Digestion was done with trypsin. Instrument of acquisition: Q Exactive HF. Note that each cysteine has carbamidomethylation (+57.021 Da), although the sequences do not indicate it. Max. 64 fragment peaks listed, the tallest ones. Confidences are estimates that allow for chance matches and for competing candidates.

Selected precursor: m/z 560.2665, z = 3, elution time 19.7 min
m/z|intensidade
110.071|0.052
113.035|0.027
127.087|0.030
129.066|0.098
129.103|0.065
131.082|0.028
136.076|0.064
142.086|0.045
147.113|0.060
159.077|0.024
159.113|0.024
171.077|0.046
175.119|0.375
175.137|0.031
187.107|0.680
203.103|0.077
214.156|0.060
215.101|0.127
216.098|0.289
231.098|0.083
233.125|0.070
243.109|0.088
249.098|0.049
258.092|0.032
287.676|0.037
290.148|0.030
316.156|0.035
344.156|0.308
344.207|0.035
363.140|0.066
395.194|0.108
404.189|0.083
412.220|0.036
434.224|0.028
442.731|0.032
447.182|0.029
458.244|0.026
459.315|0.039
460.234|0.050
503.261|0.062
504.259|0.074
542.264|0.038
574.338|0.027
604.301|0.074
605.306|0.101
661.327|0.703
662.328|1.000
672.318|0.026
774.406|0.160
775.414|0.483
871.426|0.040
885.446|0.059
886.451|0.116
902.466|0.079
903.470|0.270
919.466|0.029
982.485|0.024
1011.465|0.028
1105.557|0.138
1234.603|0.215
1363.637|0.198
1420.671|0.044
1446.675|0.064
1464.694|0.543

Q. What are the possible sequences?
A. DVTEESVTEDDKRR
Chance of being right: 99%

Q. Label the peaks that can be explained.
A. {"187.107": "a2", "1464.694": "y12", "175.119": "y1", "1234.603": "y10", "1363.637": "y11", "1105.557": "y9", "215.101": "b2", "1446.675": "y12-H2O", "460.234": "y7++", "459.315": "y3", "287.676": "y4++", "316.156": "b3", "919.466": "y7", "574.338": "y4"}
Probable second peptide in the scan: TNQIGTVNDR (2+, m/z 559.28): b2 216.098, y2 290.148, b3 344.156, y3 404.189, y4 503.261, y5 604.301, y6 661.327, y7 774.406, y8 902.466